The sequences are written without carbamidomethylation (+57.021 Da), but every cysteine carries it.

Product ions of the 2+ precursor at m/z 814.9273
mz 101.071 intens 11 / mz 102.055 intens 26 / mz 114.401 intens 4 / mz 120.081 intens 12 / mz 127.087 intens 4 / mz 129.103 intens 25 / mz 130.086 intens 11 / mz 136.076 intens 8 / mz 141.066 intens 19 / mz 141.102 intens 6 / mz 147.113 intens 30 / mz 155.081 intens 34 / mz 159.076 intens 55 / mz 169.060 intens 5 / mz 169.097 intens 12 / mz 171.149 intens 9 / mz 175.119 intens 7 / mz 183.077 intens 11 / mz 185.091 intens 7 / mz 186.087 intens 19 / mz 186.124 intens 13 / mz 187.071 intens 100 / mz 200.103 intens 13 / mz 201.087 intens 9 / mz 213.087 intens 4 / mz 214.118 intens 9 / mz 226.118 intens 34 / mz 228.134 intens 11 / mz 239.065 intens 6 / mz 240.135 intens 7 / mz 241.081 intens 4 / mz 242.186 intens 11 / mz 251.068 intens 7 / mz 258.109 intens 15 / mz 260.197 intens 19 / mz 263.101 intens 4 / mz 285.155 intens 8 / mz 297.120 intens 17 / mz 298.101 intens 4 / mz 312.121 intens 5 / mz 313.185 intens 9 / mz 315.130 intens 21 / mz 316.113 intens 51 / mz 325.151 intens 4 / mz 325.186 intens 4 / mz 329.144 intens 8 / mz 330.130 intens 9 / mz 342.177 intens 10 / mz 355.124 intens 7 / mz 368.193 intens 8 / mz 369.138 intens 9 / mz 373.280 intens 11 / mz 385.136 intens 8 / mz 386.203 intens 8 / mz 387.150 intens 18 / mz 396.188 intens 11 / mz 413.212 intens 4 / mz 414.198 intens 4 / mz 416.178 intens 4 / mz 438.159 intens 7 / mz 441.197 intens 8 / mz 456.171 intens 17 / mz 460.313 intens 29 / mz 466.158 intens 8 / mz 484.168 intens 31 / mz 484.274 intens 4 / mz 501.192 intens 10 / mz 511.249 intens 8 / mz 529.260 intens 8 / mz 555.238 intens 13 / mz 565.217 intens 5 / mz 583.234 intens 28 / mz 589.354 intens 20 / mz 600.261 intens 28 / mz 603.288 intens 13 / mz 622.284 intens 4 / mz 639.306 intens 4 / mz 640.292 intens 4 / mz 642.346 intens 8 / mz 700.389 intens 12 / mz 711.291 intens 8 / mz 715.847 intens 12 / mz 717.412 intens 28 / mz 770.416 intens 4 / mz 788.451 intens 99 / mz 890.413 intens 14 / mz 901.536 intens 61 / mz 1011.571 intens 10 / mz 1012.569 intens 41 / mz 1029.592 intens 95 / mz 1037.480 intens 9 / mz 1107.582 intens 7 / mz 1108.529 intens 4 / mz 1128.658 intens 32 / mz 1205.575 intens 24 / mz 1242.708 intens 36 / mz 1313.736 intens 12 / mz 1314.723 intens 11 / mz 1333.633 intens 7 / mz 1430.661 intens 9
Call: GEEANVQIAQESLLK
P(correct): 99%
Competing matches: none in contention
Mods: none
Elemental formula: C69H117N19O26
Precursor error: -1.0 ppm
Matched intensity: 71%
Cleavages seen: 13 of 14
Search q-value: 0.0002
From protein: Fructose-bisphosphate aldolase (D9Q98_002570, A0A9D4TTS5)
Precursor neutral mass: 1627.840 Da
Interpreted peaks: immonium Q at 101.071, immonium E at 102.055, y1-H2O at 129.103, y1-NH3 at 130.086, y1 at 147.113, a2 at 159.076, b2-H2O at 169.060, internal-EA-H2O at 183.077, internal-AN at 186.087, internal-NV-CO at 186.124, b2 at 187.071, internal-AQ at 200.103, internal-EA at 201.087, internal-NV at 214.118, internal-VQ at 228.134, y2-H2O at 242.186, internal-QE at 258.109, y2 at 260.197, internal-ANV at 285.155, internal-EAN-H2O at 297.120, b3-H2O at 298.101, internal-QIA at 313.185, internal-EAN at 315.130, b3 at 316.113, internal-AQE at 329.144, internal-EEA at 330.130, internal-NVQ at 342.177, b4-H2O at 369.138, y3 at 373.280, b4 at 387.150, internal-ANVQ at 413.212, internal-EANV at 414.198, internal-AQES at 416.178, y4 at 460.313, b5-NH3 at 484.168, b5 at 501.192, b6-NH3 at 583.234, y5 at 589.354, b6 at 600.261, y6-NH3 at 700.389, b7-NH3 at 711.291, y6 at 717.412, y7 at 788.451, y8 at 901.536, y9-NH3 at 1012.569, y9 at 1029.592, y10 at 1128.658, y11 at 1242.708, y12 at 1313.736

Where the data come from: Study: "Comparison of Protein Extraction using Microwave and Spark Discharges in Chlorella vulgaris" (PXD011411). The biological source of the sample is Chlorella vulgaris. Digestion enzyme: trypsin. The fragmentation method was HCD, and the measurements were made on Q Exactive.